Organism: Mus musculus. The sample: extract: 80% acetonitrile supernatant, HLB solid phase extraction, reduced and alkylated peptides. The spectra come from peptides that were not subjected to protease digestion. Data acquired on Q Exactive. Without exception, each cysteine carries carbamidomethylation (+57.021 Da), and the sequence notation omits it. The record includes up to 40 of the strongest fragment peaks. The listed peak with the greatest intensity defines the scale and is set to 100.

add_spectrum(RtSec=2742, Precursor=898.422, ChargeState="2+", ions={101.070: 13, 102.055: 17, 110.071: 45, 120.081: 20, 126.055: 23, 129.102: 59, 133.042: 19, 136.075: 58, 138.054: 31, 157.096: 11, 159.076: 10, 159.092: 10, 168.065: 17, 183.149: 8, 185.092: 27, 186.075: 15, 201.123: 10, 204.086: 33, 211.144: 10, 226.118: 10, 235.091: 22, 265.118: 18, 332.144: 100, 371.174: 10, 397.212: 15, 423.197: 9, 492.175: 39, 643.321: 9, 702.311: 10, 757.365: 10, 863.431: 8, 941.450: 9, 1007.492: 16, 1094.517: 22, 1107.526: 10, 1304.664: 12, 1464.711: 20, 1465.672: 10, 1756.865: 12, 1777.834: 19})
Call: LGYTLNKGCSPICPSE, 0.90
Molecular formula: C76H122N20O26S2 | Theoretical neutral mass: 1794.8281 Da | Cleavages seen: 5 of 15 | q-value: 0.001 | Source protein: Lymphocyte antigen 6E (Ly6e, Q64253) | Precursor neutral mass: 1794.829 Da | Stretches of unproven order: L1-C9, P11-I12, S15-E16
Peak identities: 102.055 imm(E), 133.042 imm(C(cam)), 136.075 imm(Y), 235.091 y2, 332.144 y3, 371.174 internal-PIC, 492.175 y4, 702.311 y6, 1007.492 b9, 1094.517 b10, 1304.664 b12, 1464.711 b13